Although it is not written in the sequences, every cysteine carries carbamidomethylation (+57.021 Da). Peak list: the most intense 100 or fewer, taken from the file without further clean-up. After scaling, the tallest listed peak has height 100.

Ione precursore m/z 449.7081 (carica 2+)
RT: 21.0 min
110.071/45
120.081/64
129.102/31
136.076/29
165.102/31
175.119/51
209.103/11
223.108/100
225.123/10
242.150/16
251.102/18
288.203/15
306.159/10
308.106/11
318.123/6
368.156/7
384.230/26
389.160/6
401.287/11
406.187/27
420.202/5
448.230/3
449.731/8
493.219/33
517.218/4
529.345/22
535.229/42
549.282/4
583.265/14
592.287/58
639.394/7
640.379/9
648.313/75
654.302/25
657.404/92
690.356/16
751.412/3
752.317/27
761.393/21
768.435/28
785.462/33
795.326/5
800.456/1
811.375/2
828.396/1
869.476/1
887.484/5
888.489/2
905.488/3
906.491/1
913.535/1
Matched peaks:
* 175.119 = y1
* 406.187 = y3
* 535.229 = y4
* 648.313 = y5
* 811.375 = y6
* 251.102 = b2
* 318.123 = y2-NH3
* 389.160 = y3-NH3
* 517.218 = y4-H2O
* 223.108 = a2
* 136.076 = immonium Y
Peptide matches:
1) SYLEACR, probability 0.99
Mods: only the fixed ones | Elemental formula: C37H59N11O13S | Calculated mass: 897.4015 Da | Backbone bonds with an ion: 5 of 6 | Precursor neutral mass: 897.402 Da | Order taken from the database: A5-C6

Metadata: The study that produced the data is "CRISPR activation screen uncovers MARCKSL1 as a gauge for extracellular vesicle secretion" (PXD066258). Sample source (organism): Homo sapiens. The study asks how cells balance plasma membrane budding and late endosome fusion in extracellular vesicle release, following up a CRISPRa screen that identified MARCKSL1 as a regulator of CD63 surface display. These runs are gel bands from TurboID proximity biotinylation pull-downs used to find MARCKSL1 interaction partners in human cells. Proteolytic enzyme: trypsin. MS/MS fragmentation: HCD.